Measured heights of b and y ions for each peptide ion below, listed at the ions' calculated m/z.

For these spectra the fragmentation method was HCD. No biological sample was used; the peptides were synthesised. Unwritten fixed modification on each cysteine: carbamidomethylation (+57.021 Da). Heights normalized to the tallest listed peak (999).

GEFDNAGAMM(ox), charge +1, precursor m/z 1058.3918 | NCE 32
166.053 839 y1
187.071 130 b2
297.094 999 y2
334.140 130 b3
368.131 180 y3
425.152 260 y4
449.167 90 b4
496.189 180 y5
634.247 190 b6
691.268 100 b7
762.305 130 b8

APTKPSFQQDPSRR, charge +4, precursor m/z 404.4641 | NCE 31
169.097 40 b2
175.119 170 y1
258.156 879 y4++
379.699 60 y6++
406.539 60 y10+++
443.728 90 y7++
449.237 50 y11+++
482.920 20 y12+++
493.259 30 b9++
515.305 160 y4
517.262 70 y8++
550.772 60 b10++
560.778 80 y9++
609.305 999 y10++
673.352 100 y11++
723.876 110 y12++

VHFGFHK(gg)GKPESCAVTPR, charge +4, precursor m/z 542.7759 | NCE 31
175.119 70 y1
236.648 30 y4++
237.135 470 b2
272.172 140 y2
373.219 290 y3
384.203 80 b3
460.239 40 b11+++
472.288 320 y4
484.248 50 b7++
508.745 130 y9++
527.604 130 y13+++
566.272 60 b14+++
588.293 40 b5
595.634 130 y15+++
601.303 180 y11++
644.656 999 y16+++
689.854 40 b11++
690.343 210 y17+++
703.356 100 y6
722.372 240 y12++
725.352 50 b6
790.388 140 y7
790.902 60 y13++
892.947 50 y15++
919.430 50 y8
1016.483 120 y9

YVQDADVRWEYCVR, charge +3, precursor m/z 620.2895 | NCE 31
175.119 30 y1
263.139 90 b2
534.756 30 y7++
584.290 539 y8++
597.281 40 y4
641.803 50 y9++
677.322 210 y10++
726.324 30 y5
734.836 320 y11++
791.357 50 b7
798.865 999 y12++
848.399 190 y13++
912.403 30 y6

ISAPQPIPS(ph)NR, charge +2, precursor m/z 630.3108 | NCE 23
175.119 30 y1
201.123 30 b2
272.160 30 b3
289.162 30 y2
369.213 20 b4
494.734 999 y8++
497.272 200 b5
530.253 270 y9++
553.213 290 y4
573.769 40 y10++
707.409 290 b7
763.350 500 y6
988.461 160 y8
1146.530 30 y10

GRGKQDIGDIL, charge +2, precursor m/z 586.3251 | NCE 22
132.102 20 y1
245.186 90 y2
378.212 50 b7++
399.246 30 b4
406.722 60 b8++
417.234 30 y4
464.236 559 b9++
520.778 999 b10++
527.305 50 b5
530.318 50 y5
642.332 120 b6
755.416 110 b7
812.437 30 b8
927.464 140 b9

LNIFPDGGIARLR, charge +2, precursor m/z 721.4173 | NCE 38
175.119 120 y1
228.134 999 b2
288.203 30 y2
341.218 200 b3
371.738 480 y7++
477.778 170 y9++
515.341 10 y4
551.312 100 y10++
607.854 30 y11++
664.875 40 y12++
742.468 190 y7
857.495 30 y8
954.548 170 y9
1101.616 40 y10
1154.632 20 b11

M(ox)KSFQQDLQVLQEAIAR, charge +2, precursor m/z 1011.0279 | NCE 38
175.119 589 y1
246.156 240 y2
276.138 529 b2
359.240 90 y3
363.170 280 b3
430.277 589 y4
559.320 150 y5
687.378 370 y6
800.462 599 y7
899.531 500 y8
937.510 70 y16++
1027.589 470 y9
1140.674 999 y10
1255.700 659 y11
1383.759 649 y12
1511.818 280 y13
1658.886 320 y14
1745.918 370 y15

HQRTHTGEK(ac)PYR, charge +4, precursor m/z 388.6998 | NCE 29
175.119 230 y1
218.121 170 y3++
266.125 40 b2
303.174 20 y4++
330.670 80 b5++
338.182 210 y2
373.188 20 b9+++
381.194 60 b6++
409.704 120 b7++
422.226 10 b3
435.235 999 y3
474.226 320 b8++
523.274 20 b4
559.279 40 b9++
605.341 30 y4
660.332 60 b5
947.444 20 b8

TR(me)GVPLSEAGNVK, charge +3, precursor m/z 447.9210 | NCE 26
147.113 30 y1
214.634 40 b4++
246.181 40 y2
263.161 999 b5++
319.703 110 b6++
329.193 10 b3
352.682 80 y7++
360.224 20 y3
363.219 140 b7++
417.246 290 y4
427.740 50 b8++
428.262 769 b4
457.751 90 y9++
488.283 689 y5
525.314 20 b5
617.325 370 y6
638.398 450 b6
704.357 959 y7
725.430 110 b7
817.441 80 y8
854.473 50 b8
914.494 20 y9

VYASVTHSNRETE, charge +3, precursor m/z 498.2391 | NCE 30
148.060 40 y1
249.108 20 y2
263.139 140 b2
334.176 10 b3
436.696 150 y7++
487.220 190 y8++
534.252 20 y4
536.755 90 y9++
580.271 280 y10++
615.789 999 y11++
648.295 50 y5
697.321 529 y12++
735.327 230 y6
872.386 170 y7
973.433 160 y8
1072.502 20 y9
1159.534 20 y10

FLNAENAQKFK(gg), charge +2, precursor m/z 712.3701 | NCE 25
261.160 849 b2
375.203 460 b3
408.224 480 y2
446.240 220 b4
489.754 30 y7++
525.272 40 y8++
536.319 410 y3
575.282 150 b5
582.294 579 y9++
638.836 170 y10++
664.378 320 y4
689.325 90 b6
735.415 410 y5
760.362 150 b7
849.458 799 y6
888.421 90 b8
978.500 629 y7
1016.516 140 b9
1049.537 470 y8
1163.580 999 y9
1276.664 30 y10